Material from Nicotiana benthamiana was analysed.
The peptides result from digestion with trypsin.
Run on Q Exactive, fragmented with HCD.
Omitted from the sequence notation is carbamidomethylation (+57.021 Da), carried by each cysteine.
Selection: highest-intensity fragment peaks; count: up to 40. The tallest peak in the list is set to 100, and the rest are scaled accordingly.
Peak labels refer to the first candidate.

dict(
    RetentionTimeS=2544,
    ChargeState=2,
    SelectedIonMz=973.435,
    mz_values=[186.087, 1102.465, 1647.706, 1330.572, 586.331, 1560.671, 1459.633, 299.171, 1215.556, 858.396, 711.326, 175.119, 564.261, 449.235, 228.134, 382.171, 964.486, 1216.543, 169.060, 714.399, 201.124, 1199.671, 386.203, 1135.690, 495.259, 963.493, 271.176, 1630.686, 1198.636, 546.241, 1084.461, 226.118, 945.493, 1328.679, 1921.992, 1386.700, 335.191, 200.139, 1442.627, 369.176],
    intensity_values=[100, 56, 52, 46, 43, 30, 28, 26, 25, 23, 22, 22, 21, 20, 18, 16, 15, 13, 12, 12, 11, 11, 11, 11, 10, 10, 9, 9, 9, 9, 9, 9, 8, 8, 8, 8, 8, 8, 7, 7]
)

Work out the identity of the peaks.
y3	335.19
y4	449.24
y5	564.26
y6	711.33
y7	858.40
y9	1102.47
y10	1215.56
y11	1330.57
y12	1459.63
y13	1560.67
y14	1647.71
b2	186.09
b3	299.17
b4	386.20
y9-18	1084.46
y14-17	1630.69
b2-17	169.06
b4-17	369.18
a3	271.18
int. NI-28	200.14
int. IS	201.12
int. NI	228.13

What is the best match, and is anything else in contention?
1) ANISTEDIEDFFDNSTK (prob. 99%)

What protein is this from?
Ribosome biogenesis protein NOP53 (LOC104249249, A0A1U7YYY5, Nicotiana sylvestris), residues 17 to 33; number of other genes with the same peptide: 1.